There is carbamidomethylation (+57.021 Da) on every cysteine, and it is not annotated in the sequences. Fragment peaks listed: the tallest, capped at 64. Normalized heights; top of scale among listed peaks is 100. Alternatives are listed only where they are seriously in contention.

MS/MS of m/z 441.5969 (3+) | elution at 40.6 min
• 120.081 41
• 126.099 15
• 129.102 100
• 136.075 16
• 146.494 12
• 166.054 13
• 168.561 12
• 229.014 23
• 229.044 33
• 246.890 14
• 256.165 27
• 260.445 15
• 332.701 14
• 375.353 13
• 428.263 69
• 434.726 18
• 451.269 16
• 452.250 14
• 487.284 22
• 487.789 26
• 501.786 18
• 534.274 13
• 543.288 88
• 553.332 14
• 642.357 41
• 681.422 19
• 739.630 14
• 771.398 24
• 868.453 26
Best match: KVKVPEVDVRGP
Estimated probability: 90%
Modified residues: none; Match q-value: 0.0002; Source protein: Neuroblast differentiation-associated protein AHNAK (AHNAK, Q09666); Taxon: Homo sapiens; Precursor neutral mass: 1321.769 Da; Stretches of unproven order: K1-V4, V9-P12
Peaks accounted for:
428.26,y4
543.29,y5 +D
642.36,y6 +V
771.40,y7 +E
868.45,y8 +P
434.73,y8 2+
681.42,b6
332.70,b6-NH3 2+

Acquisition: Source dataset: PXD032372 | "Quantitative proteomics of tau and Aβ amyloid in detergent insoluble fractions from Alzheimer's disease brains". The analysed material came from Homo sapiens. Sample conditions: material: frontal cortex; clinical group: Alzheimer's disease. The enzyme used for digestion was Lys-N. The mass spectrometer used was Orbitrap Eclipse, with HCD as the fragmentation method.